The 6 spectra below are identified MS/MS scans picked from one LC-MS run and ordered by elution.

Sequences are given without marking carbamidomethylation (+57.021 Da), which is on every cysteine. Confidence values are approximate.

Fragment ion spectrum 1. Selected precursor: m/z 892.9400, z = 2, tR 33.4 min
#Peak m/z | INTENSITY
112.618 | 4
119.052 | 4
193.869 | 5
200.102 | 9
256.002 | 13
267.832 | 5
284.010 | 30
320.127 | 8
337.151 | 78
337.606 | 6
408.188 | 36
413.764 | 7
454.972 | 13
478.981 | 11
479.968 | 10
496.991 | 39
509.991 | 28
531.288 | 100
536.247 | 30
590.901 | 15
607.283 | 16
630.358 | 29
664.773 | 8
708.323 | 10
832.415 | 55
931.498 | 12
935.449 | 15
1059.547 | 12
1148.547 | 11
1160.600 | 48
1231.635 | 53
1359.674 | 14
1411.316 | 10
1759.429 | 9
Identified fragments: 531.288 (y5) | 337.151 (b3-H2O) | 832.415 (y8) | 1231.635 (y12) | 1160.600 (y11) | 408.188 (b4-H2O) | 536.247 (b5-H2O) | 630.358 (y6) | 607.283 (b6-H2O) | 935.449 (b9-H2O) | 1359.674 (y13) | 931.498 (y9) | 1059.547 (y10) | 708.323 (b7-H2O) | 200.102 (int QA)
Assignment: EPQAQATQVSDVPATSR [99%]
Chemical formula: C73H121N23O29
Precursor error: -2.6 ppm

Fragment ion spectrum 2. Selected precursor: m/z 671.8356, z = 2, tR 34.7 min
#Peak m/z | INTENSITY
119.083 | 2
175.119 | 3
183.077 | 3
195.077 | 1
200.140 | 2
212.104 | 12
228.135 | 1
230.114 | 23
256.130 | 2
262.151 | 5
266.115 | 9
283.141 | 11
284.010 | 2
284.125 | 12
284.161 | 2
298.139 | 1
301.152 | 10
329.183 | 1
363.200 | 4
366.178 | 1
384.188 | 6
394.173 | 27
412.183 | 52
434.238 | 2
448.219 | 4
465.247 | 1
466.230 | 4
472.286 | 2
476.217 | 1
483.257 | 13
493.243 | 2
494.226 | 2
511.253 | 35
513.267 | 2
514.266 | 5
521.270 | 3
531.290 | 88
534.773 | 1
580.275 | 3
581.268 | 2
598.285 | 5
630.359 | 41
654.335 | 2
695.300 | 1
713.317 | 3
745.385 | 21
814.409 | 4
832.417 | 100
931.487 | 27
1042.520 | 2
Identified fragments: 832.417 (y8) | 531.290 (y5) | 412.183 (b4) | 630.359 (y6) | 511.253 (b5) | 931.487 (y9) | 394.173 (b4-H2O) | 230.114 (int TQ) | 745.385 (y7) | 483.257 (a5) | 284.125 (b3) | 212.104 (int TQ-H2O) | 283.141 (int ATQ-H2O) | 301.152 (int ATQ) | 266.115 (b3-H2O) | 384.188 (a4) | 598.285 (b6) | 262.151 (y2) | 514.266 (y5-NH3) | 363.200 (y3) | 814.409 (y8-H2O) | 521.270 (y10-H2O++) | 580.275 (b6-H2O) | 175.119 (y1) | 713.317 (b7) | 183.077 (b2) | 434.238 (y4) | 256.130 (a3) | 200.140 (int QV-CO) | 1042.520 (y10-NH3) | 493.243 (b5-H2O) | 494.226 (b5-NH3) | 329.183 (int TQV) | 228.135 (int QV) | 695.300 (b7-H2O)
Assignment: (pyro)-QATQVSDVPATSR [99%]
Chemical formula: C55H91N17O22
Precursor error: +3.1 ppm

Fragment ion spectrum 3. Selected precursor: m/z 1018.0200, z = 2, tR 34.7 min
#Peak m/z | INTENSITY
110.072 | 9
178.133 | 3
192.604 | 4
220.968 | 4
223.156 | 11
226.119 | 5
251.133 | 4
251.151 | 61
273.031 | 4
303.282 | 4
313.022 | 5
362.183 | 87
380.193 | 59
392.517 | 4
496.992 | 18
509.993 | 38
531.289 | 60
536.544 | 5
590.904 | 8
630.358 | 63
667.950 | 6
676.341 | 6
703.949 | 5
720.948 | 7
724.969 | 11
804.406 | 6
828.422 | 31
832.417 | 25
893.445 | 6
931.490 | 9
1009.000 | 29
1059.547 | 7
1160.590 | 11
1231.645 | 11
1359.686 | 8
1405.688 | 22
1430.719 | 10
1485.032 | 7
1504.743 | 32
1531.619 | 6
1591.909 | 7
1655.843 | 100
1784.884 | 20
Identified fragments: 1655.843 (y16) | 362.183 (b3-H2O) | 630.358 (y6) | 251.151 (b2) | 531.289 (y5) | 380.193 (b3) | 1504.743 (b14) | 828.422 (y16++) | 1009.000 (p-H2O++) | 832.417 (y8) | 1405.688 (b13) | 1784.884 (y17) | 223.156 (a2) | 1160.590 (y11) | 1231.645 (y12) | 1430.719 (y14) | 931.490 (y9) | 110.072 (Imm-H) | 1359.686 (y13) | 1059.547 (y10) | 804.406 (b7) | 676.341 (b6) | 226.119 (int PQ)
Assignment: HLEPQAQATQVSDVPATSR [99%]
Chemical formula: C85H139N27O31
Precursor error: +6.1 ppm

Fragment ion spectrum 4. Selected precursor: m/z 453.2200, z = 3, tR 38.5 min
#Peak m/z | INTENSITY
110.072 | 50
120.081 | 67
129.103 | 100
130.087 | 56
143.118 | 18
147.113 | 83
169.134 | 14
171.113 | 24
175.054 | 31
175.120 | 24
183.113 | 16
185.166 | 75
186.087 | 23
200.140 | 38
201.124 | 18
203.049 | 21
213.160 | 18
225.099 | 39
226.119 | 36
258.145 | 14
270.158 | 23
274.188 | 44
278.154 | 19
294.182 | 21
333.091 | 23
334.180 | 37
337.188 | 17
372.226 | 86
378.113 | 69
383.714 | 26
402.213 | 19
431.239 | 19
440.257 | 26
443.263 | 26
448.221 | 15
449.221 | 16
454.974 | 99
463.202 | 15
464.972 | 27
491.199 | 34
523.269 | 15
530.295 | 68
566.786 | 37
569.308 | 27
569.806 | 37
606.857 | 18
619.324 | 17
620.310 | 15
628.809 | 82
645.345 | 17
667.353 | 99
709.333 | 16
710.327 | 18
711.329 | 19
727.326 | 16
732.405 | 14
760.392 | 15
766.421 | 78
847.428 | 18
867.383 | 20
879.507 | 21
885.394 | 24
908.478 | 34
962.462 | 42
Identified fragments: 129.103 (y1-H2O) | 667.353 (y6) | 372.226 (y3) | 147.113 (y1) | 766.421 (y7) | 530.295 (y5) | 120.081 (Imm-F) | 130.087 (y1-NH3) | 110.072 (Imm-H) | 569.806 (y10-H2O++ M+1) | 334.180 (y6++) | 175.054 (a1) | 569.308 (y10-H2O++) | 383.714 (y7++) | 440.257 (y8++) | 443.263 (y4) | 879.507 (y8) | 203.049 (b1) | 258.145 (y2-NH3)
Assignment: (ac)-CEFIVHSAPQK [90%]
Chemical formula: C60H92N16O18S
Precursor error: -8.4 ppm

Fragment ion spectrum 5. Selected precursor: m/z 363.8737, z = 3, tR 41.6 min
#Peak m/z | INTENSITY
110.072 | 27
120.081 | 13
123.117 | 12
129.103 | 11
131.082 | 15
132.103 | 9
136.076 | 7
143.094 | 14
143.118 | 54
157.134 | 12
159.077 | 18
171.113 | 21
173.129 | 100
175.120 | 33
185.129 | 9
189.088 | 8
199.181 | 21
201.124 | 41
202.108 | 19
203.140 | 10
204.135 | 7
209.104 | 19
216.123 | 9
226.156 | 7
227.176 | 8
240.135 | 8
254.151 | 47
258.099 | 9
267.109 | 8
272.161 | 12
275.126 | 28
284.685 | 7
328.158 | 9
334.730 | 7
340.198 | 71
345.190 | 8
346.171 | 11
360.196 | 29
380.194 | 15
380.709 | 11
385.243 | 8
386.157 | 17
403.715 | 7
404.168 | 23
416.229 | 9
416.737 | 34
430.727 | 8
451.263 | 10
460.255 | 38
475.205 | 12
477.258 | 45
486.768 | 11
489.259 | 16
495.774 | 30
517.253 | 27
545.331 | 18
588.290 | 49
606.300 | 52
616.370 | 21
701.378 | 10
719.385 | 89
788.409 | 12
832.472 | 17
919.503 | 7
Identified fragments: 173.129 (int SL-CO) | 719.385 (y6) | 340.198 (y3) | 143.118 (a2) | 606.300 (y5) | 588.290 (y5-H2O) | 254.151 (int ASL-H2O) | 477.258 (y4) | 201.124 (int SL) | 460.255 (y8++) | 416.737 (y7++) | 495.774 (y9++) | 360.196 (y6++) | 275.126 (int HH) | 110.072 (Imm-H) | 517.253 (int LEHH) | 404.168 (int EHH) | 171.113 (b2) | 199.181 (int LL-CO) | 209.104 (int HA) | 159.077 (int AS) | 832.472 (y7) | 386.157 (int EHH-H2O) | 380.194 (int LEH) | 131.082 (int AS-CO) | 475.205 (int EHHA) | 272.161 (int ASL) | 486.768 (y9-H2O++) | 701.378 (y6-H2O) | 203.140 (y2) | 132.103 (y1) | 185.129 (y2-H2O) | 385.243 (int ASLL) | 240.135 (b3-H2O) | 227.176 (int LL) | 267.109 (int EH) | 919.503 (y8)
Assignment: VASLLEHHAL [99%]
Chemical formula: C49H80N14O14
Precursor error: +1.3 ppm

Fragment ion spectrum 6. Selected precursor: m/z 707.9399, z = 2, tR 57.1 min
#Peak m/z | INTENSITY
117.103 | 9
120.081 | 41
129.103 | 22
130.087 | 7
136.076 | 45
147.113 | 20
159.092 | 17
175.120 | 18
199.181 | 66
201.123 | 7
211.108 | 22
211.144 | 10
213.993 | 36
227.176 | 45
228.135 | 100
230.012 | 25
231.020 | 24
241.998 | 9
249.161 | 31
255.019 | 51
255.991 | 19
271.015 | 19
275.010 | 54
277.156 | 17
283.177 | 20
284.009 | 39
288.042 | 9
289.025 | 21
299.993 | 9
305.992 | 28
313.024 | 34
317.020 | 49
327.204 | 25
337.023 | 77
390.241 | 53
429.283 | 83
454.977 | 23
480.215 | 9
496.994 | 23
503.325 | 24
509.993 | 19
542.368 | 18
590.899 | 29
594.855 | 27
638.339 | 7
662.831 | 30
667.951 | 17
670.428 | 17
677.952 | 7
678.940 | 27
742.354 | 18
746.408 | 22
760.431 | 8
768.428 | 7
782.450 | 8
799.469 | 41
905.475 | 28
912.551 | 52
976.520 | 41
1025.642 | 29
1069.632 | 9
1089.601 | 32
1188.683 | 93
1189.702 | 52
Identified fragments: 429.283 (y4) | 199.181 (a2) | 390.241 (b3) | 912.551 (y8) | 227.176 (b2) | 136.076 (Imm-Y) | 799.469 (y7) | 1025.642 (y9) | 594.855 (y10++) | 327.204 (y6-NH3++) | 503.325 (b4) | 129.103 (y1-H2O) | 147.113 (y1) | 283.177 (int PGK) | 542.368 (y5) | 670.428 (y6) | 782.450 (y7-NH3) | 130.087 (y1-NH3)
Assignment: LIYLLEQLPGKK [99%]
Chemical formula: C68H115N15O17
Precursor error: +4.0 ppm

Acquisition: Sample: Homo sapiens. Fragmentation technique: HCD.